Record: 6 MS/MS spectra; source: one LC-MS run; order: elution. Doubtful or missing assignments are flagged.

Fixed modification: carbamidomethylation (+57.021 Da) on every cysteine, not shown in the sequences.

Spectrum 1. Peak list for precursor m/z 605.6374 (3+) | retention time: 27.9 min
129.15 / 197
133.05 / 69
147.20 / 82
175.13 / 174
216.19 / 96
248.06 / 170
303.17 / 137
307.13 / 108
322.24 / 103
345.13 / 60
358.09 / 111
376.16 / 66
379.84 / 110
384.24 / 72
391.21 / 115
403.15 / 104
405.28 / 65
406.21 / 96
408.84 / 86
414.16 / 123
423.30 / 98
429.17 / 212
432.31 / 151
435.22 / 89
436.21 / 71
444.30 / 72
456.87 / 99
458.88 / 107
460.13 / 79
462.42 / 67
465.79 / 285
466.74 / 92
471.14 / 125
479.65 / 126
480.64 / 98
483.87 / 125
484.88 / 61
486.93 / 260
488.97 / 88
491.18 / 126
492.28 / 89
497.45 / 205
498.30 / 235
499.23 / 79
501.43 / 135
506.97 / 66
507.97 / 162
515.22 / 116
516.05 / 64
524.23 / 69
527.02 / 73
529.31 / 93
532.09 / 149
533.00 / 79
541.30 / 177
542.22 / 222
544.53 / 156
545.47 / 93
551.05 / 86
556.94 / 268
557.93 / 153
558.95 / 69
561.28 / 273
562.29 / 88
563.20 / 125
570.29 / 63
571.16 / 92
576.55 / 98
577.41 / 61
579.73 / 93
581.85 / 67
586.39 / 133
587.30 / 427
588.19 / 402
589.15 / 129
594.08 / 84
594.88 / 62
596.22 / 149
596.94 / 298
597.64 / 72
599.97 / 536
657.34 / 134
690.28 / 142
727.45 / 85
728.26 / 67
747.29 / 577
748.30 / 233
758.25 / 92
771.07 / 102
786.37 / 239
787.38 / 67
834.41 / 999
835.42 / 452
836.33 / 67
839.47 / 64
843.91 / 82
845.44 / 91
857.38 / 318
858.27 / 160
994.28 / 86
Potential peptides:
#1 HMEMSLKMLENINPK | 0.45
#2 VEEEEWAREIGAQLR | 0.15
Another sequence also explains some of the peaks.
Fragment assignments (best match): 147.20 -> y1 | 358.09 -> y3 | 414.16 -> y7 2+ | 429.17 -> b7 2+ | 529.31 -> b4 | 599.97 -> prec-H2O 3+ | 786.37 -> b13 2+ | 857.38 -> b7 | 858.27 -> b7 isotope

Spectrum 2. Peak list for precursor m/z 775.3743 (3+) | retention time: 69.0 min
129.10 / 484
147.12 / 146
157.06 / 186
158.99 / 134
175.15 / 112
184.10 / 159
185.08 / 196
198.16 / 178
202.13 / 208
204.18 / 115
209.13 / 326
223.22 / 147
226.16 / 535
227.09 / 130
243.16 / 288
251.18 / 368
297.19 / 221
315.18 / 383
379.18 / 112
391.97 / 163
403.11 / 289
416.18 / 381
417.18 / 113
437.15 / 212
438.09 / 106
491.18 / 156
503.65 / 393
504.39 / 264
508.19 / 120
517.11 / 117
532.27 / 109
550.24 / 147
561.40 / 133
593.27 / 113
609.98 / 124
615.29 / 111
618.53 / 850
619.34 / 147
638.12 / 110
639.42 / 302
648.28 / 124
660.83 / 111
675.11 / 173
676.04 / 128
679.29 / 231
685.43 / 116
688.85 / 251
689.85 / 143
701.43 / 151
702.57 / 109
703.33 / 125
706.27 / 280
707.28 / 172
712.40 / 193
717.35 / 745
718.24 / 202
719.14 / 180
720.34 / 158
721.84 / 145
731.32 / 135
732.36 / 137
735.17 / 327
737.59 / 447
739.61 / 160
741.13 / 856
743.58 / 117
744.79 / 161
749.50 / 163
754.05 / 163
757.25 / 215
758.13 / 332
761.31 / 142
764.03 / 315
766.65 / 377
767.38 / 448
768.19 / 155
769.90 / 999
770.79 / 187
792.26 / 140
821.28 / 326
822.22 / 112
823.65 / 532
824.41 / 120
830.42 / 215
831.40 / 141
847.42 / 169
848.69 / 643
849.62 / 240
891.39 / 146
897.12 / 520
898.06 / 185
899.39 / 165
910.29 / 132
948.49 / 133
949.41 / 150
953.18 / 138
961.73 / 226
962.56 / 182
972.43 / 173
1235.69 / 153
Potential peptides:
#1 NKCEFLVGVGVDGKDNTVGCR | 0.99
Fragment assignments: 157.06 -> y1-H2O | 175.15 -> y1 | 202.13 -> b3 2+ | 243.16 -> b2 | 391.97 -> y3 | 403.11 -> b3 | 491.18 -> y4 | 503.65 -> y9 2+ | 532.27 -> b4 | 561.40 -> y10 2+ | 639.42 -> y12 2+ | 679.29 -> b5 | 706.27 -> y6 | 717.35 -> y14 2+ | 737.59 -> y20 3+ | 766.65 -> y15 2+ | 792.26 -> b6 | 821.28 -> y7 | 822.22 -> y7 isotope | 823.65 -> y16 2+ | 891.39 -> b7 | 897.12 -> y17 2+ | 948.49 -> b8 | 949.41 -> y8 | 961.73 -> y18 2+

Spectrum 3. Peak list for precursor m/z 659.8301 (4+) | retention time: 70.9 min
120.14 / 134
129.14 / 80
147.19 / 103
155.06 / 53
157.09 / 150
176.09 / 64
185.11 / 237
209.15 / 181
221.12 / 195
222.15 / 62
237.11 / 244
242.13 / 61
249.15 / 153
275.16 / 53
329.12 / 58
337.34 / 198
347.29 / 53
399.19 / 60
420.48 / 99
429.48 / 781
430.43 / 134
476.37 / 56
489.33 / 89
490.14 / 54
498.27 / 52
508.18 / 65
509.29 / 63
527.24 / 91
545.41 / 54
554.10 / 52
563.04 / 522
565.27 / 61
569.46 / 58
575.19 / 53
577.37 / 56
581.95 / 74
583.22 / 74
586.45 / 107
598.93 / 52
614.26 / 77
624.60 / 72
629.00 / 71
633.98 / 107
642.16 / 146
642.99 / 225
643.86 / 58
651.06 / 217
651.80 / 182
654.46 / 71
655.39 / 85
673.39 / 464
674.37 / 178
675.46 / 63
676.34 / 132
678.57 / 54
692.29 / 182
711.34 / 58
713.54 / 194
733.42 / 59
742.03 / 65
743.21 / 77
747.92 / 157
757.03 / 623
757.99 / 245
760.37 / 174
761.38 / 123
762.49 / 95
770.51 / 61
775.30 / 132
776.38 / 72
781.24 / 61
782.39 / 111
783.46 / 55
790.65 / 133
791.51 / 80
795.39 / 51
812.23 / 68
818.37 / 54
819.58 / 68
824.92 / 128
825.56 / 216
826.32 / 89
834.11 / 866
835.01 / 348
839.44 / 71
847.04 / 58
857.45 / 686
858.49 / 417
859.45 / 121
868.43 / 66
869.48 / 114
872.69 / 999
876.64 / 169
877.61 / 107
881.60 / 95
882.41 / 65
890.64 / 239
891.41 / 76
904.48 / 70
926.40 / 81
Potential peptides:
#1 SPGSGSQSSGWHEVEPGLPSPSTLKK | 0.99
Fragment assignments: 147.19 -> y1 | 157.09 -> a2 | 185.11 -> b2 | 242.13 -> b3 | 275.16 -> y2 | 329.12 -> b4 | 337.34 -> y6 2+ | 429.48 -> y8 2+ | 489.33 -> y4 | 563.04 -> y11 2+ | 583.22 -> b7-H2O | 642.99 -> b13 2+ | 673.39 -> y6 | 674.37 -> y6 isotope | 692.29 -> b14 2+ | 747.92 -> b15-H2O 2+ | 757.03 -> b15 2+ | 760.37 -> y7 | 775.30 -> b9 | 776.38 -> b9 isotope | 834.11 -> b17 2+ | 839.44 -> y8-H2O | 857.45 -> y8 | 858.49 -> y8 isotope | 881.60 -> b18-H2O 2+ | 890.64 -> b18 2+

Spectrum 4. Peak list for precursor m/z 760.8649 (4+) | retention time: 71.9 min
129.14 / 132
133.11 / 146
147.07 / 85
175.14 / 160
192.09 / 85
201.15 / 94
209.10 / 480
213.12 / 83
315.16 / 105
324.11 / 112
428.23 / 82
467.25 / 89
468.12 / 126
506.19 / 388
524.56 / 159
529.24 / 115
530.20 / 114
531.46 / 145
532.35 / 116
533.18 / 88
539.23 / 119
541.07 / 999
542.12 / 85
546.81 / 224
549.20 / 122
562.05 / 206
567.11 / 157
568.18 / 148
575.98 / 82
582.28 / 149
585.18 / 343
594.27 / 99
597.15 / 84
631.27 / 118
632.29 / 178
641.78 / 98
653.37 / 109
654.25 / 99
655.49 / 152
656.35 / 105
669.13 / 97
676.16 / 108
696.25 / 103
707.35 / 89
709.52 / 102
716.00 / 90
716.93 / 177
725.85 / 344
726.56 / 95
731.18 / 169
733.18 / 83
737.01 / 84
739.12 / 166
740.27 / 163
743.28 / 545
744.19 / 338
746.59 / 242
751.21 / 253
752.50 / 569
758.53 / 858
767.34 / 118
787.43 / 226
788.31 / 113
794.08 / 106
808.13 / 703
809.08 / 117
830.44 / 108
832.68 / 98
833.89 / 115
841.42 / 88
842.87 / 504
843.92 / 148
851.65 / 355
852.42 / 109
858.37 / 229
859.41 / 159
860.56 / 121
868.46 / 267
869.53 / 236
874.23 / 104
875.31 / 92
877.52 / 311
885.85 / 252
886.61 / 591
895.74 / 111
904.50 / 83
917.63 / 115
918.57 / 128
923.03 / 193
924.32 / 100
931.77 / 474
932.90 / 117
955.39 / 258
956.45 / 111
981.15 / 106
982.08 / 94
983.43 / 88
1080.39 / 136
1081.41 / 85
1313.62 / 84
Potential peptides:
#1 KADILPNLHHSSSDVSCVPDTNSVYER | 0.99
Fragment assignments: 175.14 -> y1 | 315.16 -> b3 | 428.23 -> b4 | 467.25 -> y3 | 506.19 -> b14 3+ | 541.07 -> y9 2+ or b5 | 653.37 -> y5 | 752.50 -> b7 | 758.53 -> b14 2+ | 767.34 -> y6 | 808.13 -> b15 2+ | 851.65 -> b16 2+ | 868.46 -> y7 | 931.77 -> b17 2+ | 981.15 -> b18 2+ | 983.43 -> y8 | 1080.39 -> y9 | 1081.41 -> y9 isotope | 1313.62 -> b12

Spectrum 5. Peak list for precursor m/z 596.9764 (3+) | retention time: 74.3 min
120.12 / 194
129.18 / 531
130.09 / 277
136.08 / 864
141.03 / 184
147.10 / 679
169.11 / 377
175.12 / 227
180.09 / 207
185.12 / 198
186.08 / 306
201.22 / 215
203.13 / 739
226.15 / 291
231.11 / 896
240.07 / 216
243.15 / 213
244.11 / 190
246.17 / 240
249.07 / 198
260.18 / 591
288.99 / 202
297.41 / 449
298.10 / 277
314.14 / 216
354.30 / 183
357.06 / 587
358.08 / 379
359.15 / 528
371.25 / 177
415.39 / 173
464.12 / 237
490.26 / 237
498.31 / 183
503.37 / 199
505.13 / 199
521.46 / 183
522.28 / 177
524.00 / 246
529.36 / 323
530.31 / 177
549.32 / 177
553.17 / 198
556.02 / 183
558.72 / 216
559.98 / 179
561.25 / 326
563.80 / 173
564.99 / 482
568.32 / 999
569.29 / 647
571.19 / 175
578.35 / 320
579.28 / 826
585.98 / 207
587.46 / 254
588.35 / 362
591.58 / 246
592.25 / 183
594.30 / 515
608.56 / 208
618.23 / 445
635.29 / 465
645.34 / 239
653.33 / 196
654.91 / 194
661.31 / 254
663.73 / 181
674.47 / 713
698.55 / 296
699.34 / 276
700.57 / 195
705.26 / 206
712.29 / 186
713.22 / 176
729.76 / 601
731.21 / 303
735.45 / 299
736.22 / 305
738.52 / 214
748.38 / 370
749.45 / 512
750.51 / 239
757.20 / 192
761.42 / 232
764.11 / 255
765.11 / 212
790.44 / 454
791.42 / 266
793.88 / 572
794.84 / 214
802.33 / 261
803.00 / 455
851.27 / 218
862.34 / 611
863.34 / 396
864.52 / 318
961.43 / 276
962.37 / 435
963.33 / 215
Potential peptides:
#1 ANQQLEKDLNLM[+15.9949]DIK | 0.99
Fragment assignments: 147.10 -> y1 | 186.08 -> b2 | 243.15 -> y2-NH3 | 260.18 -> y2 | 314.14 -> b3 | 464.12 -> b8 2+ | 522.28 -> y4 | 635.29 -> y5 | 674.47 -> y11 2+ | 738.52 -> y12 2+ | 749.45 -> y6 | 750.51 -> y6 isotope | 802.33 -> y13 2+ | 862.34 -> y7 | 863.34 -> y7 isotope

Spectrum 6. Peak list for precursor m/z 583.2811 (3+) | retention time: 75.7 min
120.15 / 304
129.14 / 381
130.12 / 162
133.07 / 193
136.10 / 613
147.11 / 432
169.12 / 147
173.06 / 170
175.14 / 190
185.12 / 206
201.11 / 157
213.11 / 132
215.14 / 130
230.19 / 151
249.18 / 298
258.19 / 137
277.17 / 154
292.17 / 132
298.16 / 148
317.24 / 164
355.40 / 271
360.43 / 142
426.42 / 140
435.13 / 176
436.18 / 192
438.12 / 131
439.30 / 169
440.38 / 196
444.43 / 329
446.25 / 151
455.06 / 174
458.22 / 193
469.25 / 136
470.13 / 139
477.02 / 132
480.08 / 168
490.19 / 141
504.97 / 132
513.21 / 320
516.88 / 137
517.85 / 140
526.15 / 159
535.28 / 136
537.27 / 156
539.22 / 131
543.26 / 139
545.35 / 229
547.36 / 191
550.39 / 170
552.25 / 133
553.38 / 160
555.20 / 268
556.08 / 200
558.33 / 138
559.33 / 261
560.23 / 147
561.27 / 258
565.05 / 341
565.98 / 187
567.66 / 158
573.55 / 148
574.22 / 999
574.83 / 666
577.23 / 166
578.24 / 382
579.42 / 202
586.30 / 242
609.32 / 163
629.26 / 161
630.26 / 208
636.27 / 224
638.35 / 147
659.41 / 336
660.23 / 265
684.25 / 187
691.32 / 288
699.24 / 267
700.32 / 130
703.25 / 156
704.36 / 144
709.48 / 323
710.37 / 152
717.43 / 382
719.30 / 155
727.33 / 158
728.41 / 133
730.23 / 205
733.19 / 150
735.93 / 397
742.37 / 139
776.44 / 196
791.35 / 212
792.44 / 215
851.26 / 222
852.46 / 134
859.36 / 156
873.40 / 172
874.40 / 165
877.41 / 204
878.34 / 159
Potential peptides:
#1 HM[+15.9949]GLMLATCSADGIVR | 0.70
#2 HMGLM[+15.9949]LATCSADGIVR | 0.30
The peaks do not settle the modification site.
Fragment assignments (best match): 175.14 -> y1 | 439.30 -> y8 2+ | 444.43 -> y4 | 559.33 -> y5 | 586.30 -> b5 | 717.43 -> y7 | 877.41 -> y8

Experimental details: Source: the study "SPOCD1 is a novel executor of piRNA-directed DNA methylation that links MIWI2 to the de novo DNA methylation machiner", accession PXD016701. The sample was prepared from Mus musculus. The study asks how the piRNA-guided protein MIWI2 directs de novo DNA methylation of young transposable elements in male foetal germ cells. Anti-HA affinity purifications from foetal testes of mice carrying HA-tagged SPOCD1 were compared with the same purification from wild-type testes to find SPOCD1-associated proteins, with lysates treated with benzonase. The sample: material: foetal testis; time: embryonic day 16.5; genotype: wild type; treatment: benzonase; extract: anti-HA immunoprecipitation. Digestion: trypsin. Mass spectrometer: Orbitrap Fusion Lumos. Fragmentation method: HCD. Fragments were measured at unit resolution, so match them within 0.5 m/z.